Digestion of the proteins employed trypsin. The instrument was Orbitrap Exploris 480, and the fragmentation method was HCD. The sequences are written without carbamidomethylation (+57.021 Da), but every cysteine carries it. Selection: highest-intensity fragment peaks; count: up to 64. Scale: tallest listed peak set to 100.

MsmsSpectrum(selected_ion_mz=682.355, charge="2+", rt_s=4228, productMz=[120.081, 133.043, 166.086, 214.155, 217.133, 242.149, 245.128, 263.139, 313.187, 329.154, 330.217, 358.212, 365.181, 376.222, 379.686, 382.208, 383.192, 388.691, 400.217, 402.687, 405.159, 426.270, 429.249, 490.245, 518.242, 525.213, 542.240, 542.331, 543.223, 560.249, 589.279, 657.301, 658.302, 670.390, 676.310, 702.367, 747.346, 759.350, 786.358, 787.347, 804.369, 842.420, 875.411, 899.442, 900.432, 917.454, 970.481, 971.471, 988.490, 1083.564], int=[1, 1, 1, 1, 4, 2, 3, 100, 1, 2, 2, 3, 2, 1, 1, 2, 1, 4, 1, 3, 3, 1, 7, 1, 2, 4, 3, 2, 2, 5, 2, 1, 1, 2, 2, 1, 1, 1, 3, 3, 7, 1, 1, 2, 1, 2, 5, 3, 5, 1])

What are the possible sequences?
QIGTCPFIAIPF
How sure: 99%

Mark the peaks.
166.086 -> y1; 263.139 -> y2; 376.222 -> y3; 242.149 -> b2; 400.217 -> b4; 560.249 -> b5; 657.301 -> b6; 804.369 -> b7; 917.454 -> b8; 988.490 -> b9; 245.128 -> y2-H2O; 358.212 -> y3-H2O; 429.249 -> y4-H2O; 382.208 -> b4-H2O; 383.192 -> b4-NH3; 542.240 -> b5-H2O; 543.223 -> b5-NH3; 786.358 -> b7-H2O; 787.347 -> b7-NH3; 899.442 -> b8-H2O; 900.432 -> b8-NH3; 970.481 -> b9-H2O; 971.471 -> b9-NH3; 1083.564 -> b10-H2O; 214.155 -> a2; 405.159 -> int CPF; 518.242 -> int CPFI; 542.331 -> int PFIAI; 120.081 -> immonium F; 133.043 -> immonium C(cam)

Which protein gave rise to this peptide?
Napin-1A (P24565, Brassica napus), residues 97 to 108 (shared; other genes: 2).

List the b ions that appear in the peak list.
b2, b4, b5, b6, b7, b8 and b9.

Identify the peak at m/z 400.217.
You are looking at b4 at m/z 400.217, which corresponds to the first 4 residues (QIGT), charge 1+.